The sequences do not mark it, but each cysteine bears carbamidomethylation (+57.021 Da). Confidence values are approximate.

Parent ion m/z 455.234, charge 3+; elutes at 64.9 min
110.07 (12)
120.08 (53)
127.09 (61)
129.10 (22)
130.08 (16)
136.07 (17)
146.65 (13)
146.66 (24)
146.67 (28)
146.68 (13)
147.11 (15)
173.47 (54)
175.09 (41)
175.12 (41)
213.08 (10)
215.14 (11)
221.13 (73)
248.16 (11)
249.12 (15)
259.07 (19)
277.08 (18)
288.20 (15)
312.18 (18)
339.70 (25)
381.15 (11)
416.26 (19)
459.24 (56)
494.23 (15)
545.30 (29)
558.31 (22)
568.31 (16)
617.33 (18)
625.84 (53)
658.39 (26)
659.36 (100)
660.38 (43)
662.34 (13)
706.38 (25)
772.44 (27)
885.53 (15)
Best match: AMEM(ox)LITVFHR, 0.70; alternatively AM(ox)EMLITVFHR, 0.30
Precursor neutral mass: 1362.680 Da
Explained peaks for the first candidate: 659.36 y5 | 459.24 y3 | 120.08 Imm-F | 175.12 y1 | 175.09 a2 | 772.44 y6 | 558.31 y4 | 312.18 y2 | 885.53 y7 | 110.07 Imm-H

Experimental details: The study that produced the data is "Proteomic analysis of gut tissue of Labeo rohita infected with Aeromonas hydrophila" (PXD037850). Species sampled: Labeo rohita. Conditions of this sample: material: intestine tissue; treatment: vehicle (PBS injection); time: 48 hours post infection. Enzyme used for proteolysis: trypsin. Spectra were acquired by HCD fragmentation; the instrument was Orbitrap Fusion.